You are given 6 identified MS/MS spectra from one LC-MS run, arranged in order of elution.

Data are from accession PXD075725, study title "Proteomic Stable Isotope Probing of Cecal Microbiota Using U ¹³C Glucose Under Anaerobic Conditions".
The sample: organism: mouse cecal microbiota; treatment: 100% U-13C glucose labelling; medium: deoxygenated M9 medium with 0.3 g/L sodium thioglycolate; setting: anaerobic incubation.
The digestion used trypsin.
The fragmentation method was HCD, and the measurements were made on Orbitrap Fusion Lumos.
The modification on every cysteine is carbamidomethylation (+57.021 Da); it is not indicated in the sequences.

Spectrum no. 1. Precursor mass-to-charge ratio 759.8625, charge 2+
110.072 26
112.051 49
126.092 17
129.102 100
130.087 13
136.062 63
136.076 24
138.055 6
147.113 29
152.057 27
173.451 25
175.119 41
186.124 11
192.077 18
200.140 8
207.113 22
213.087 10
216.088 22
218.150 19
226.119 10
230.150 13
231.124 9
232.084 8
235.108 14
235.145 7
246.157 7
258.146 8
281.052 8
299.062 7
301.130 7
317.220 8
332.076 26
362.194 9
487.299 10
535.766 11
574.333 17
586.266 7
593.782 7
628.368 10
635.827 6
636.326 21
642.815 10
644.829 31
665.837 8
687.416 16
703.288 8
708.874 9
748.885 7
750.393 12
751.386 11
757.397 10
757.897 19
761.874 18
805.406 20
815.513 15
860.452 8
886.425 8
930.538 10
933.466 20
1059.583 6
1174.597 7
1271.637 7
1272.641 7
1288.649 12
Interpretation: AYVDHQTSEEIAR
Chance of being right: 99%
Monoisotopic mass: 1517.7110 Da
Precursor mass error: -0.4 ppm
Share of listed intensity explained: 19%
Residues whose order the peaks leave open: A1-Y2, V3-D4, T7-I11
Fragment annotation:
y1 175.12
y2 246.16
y7 805.41
y8 933.47
y9^2+ 535.77
y11^2+ 642.82
b2 235.11
b5 586.27
a2 207.11
imm. H 110.07
imm. Y 136.08

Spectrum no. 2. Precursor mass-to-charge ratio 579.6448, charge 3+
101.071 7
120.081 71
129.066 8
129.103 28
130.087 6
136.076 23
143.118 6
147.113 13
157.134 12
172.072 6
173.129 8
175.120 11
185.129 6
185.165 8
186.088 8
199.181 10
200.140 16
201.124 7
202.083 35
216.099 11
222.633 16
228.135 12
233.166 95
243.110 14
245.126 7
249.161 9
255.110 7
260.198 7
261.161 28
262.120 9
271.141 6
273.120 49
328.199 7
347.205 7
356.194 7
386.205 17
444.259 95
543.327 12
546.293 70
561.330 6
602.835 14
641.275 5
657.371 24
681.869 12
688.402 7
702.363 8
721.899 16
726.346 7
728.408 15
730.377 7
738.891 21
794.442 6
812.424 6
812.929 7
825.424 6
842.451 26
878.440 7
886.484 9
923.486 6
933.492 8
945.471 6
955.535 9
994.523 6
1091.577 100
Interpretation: LFNSAIPAEVKEQYK
Chance of being right: 99%
Monoisotopic mass: 1735.9145 Da
Precursor mass error: -1.1 ppm
Share of listed intensity explained: 60%
Residues whose order the peaks leave open: S4-A5, V10-Y14
Fragment annotation:
y1 147.11
y6 794.44
y7 923.49
y8 994.52
y9 1091.58
y9^2+ 546.29
y10^2+ 602.84
y12^2+ 681.87
y13^2+ 738.89
y14^2+ 812.42
b2 261.16
y1-18 129.10
y1-17 130.09
y13-17^2+ 730.38
a2 233.17
a3 347.21
internal AI-28 157.13
internal AI 185.13
internal NS 202.08
internal NSA-18 255.11
internal FN 262.12
internal NSA 273.12
internal KEQ 386.21
imm. Q 101.07
imm. F 120.08
imm. Y 136.08
y14^2+ isotope 812.93

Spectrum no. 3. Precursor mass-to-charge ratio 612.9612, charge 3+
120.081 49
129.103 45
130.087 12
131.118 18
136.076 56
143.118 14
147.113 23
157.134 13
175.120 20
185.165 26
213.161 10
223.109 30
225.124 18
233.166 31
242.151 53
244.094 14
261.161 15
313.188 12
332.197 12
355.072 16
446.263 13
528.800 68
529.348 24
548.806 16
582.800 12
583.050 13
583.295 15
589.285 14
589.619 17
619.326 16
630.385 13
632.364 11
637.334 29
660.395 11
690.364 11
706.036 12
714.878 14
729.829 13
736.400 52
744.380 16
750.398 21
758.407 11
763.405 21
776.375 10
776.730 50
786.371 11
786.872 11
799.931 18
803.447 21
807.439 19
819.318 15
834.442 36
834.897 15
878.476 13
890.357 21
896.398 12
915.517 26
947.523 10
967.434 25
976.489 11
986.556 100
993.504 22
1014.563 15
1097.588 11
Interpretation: APNDEEYAIAMEDLKK
Chance of being right: 90%
Monoisotopic mass: 1835.8611 Da
Precursor mass error: +0.3 ppm
Share of listed intensity explained: 22%
Residues whose order the peaks leave open: N3-Y7, E12-K15
Fragment annotation:
y1 147.11
y5 632.36
y6 763.41
y7 834.44
y8 947.52
y14^2+ 834.90
y15^3+ 589.29
b7 819.32
b8 890.36
y1-18 129.10
y1-17 130.09
y10-17^2+ 582.80
imm. Y 136.08
y15^3+ isotope 589.62

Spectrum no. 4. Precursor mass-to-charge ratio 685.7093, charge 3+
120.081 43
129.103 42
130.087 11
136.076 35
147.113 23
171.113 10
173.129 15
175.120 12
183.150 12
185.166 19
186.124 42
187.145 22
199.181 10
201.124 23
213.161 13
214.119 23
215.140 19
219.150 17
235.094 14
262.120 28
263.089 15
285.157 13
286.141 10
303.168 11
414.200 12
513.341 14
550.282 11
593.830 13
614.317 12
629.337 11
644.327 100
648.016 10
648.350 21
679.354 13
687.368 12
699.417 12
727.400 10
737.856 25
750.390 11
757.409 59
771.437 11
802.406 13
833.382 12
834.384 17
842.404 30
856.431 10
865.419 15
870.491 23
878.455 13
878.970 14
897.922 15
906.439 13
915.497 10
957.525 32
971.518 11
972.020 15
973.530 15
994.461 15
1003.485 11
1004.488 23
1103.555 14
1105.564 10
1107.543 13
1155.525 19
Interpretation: ISVELGHAIGNQHWPAVVK
Chance of being right: 90%
Monoisotopic mass: 2054.1061 Da
Precursor mass error: -0.0 ppm
Share of listed intensity explained: 21%
Residues whose order the peaks leave open: V3-L5, G6-H13, P15-A16
Fragment annotation:
y1 147.11
y3^2+ 173.13
y5 513.34
y6 699.42
y14^2+ 757.41
y18^2+ 971.52
y18^3+ 648.02
b2 201.12
y1-18 129.10
y1-17 130.09
y18^3+ isotope 648.35
y18^2+ isotope 972.02

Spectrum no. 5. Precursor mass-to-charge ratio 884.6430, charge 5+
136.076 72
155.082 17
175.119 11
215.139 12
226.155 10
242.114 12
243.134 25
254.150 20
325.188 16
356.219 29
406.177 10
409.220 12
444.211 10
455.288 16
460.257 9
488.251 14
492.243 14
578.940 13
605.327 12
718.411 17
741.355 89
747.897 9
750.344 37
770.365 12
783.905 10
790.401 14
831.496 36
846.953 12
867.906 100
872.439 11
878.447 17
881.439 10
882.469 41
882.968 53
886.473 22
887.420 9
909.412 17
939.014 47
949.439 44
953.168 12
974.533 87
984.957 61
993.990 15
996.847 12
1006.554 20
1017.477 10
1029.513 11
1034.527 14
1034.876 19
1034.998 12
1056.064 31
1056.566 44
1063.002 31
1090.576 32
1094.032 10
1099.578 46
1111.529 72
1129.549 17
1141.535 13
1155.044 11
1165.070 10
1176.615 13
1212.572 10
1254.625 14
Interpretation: IEIVPTKPYASQHDLALAYSPGVAYPCLEIEKDPEDAYR
Chance of being right: 90%
Monoisotopic mass: 4418.1781 Da
Precursor mass error: +0.1 ppm
Share of listed intensity explained: 74%
Residues whose order the peaks leave open: I1-E2, P5-L15, P26-D33, P34-D36, A37-Y38
Fragment annotation:
y1 175.12
y3 409.22
y6 750.34
y14^2+ 867.91
y14^3+ 578.94
y15^2+ 949.44
y16^2+ 984.96
y18^2+ 1063.00
y19^2+ 1111.53
y19^3+ 741.36
y20^2+ 1155.04
y20^3+ 770.37
b2 243.13
b3 356.22
b4 455.29
b15^2+ 846.95
b16^2+ 882.47
b17^2+ 939.01
b18^2+ 974.53
b19^2+ 1056.06
b20^2+ 1099.58
b22^2+ 1176.62
b20-18^2+ 1090.58
a2 215.14
internal PG 155.08
internal KP 226.16
internal SPG 242.11
internal PGV 254.15
internal PGVA 325.19
internal KPYA 460.26
internal PGVAY 488.25
imm. Y 136.08
b16^2+ isotope 882.97
b19^2+ isotope 1056.57

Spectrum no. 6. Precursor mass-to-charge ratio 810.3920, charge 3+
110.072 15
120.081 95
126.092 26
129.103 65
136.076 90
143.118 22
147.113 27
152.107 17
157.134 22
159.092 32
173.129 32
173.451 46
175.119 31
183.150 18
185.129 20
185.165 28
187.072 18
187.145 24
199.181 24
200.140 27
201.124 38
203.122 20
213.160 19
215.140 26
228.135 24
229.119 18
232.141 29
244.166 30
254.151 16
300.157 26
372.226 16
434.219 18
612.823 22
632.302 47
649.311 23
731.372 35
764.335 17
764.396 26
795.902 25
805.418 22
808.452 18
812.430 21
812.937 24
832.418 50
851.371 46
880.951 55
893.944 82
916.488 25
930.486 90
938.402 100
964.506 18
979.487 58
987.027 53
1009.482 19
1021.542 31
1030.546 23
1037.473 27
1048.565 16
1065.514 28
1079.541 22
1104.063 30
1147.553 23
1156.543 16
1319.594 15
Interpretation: EGILDDPRYDYIFTVEDVNR
Chance of being right: 90%
Monoisotopic mass: 2428.1547 Da
Precursor mass error: -0.2 ppm
Share of listed intensity explained: 28%
Residues whose order the peaks leave open: E1-G2, L4-D6, P7-I12, E16-N19
Fragment annotation:
y1 175.12
y5 632.30
y6 731.37
y7 832.42
y8 979.49
y14^2+ 893.94
y17^2+ 1065.51
b2 187.07
b3 300.16
b11-18 1319.59
imm. F 120.08
imm. Y 136.08